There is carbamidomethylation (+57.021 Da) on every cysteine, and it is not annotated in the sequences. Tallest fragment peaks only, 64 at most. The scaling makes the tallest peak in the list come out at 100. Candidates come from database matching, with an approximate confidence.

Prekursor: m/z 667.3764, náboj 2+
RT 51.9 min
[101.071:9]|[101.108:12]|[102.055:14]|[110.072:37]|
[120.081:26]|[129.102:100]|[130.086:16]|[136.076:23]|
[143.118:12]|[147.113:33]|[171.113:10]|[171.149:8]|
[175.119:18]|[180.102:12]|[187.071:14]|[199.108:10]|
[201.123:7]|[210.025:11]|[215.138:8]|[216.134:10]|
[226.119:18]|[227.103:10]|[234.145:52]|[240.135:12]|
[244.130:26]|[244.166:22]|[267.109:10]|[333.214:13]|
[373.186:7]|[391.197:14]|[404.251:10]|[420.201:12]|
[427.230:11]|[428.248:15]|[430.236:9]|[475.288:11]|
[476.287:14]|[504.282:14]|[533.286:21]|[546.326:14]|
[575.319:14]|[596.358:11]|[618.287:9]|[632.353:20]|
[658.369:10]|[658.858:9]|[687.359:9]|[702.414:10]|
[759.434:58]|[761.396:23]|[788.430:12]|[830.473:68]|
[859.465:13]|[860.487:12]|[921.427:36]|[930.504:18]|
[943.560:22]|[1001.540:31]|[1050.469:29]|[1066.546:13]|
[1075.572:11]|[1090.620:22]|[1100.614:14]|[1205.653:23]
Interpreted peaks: a1 at 101.108; imm(F) at 120.081; y1-18 at 129.102; y1-17 at 130.086; internal VA-28 at 143.118; y1 at 147.113; internal VA at 171.113; a2 at 216.134; b2-18 at 226.119; b2-17 at 227.103; y2 at 234.145; b2 at 244.130; y3 at 333.214; b3-18 at 373.186; b3 at 391.197; y4 at 404.251; b9^2 at 430.236; y5 at 475.288; a4 at 476.287; b4 at 504.282; y6 at 546.326; b5 at 575.319; precursor-18^2 at 658.369; precursor-17^2 at 658.858; y8 at 702.414; y9 at 759.434; b8 at 788.430; y10 at 830.473; b9 at 859.465; b10 at 930.504; y11 at 943.560; b11 at 1001.540; y12 at 1090.620; b12 at 1100.614; y13 at 1205.653
Leading candidate: KDFLAGGVAAAVSK
Match confidence: 99%
Next best: none close
Elemental formula: C60H100N16O18
Error: -1.4 ppm
Matched intensity: 63%
Residues the ladder does not order: G7-V8

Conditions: Species: Homo sapiens. Sample conditions: material: lung tissue; clinical group: lung adenocarcinoma tumor; method: nanoLC-MS/MS, Q Exactive Plus, data-dependent, label-free. MS2 fragmentation method: HCD.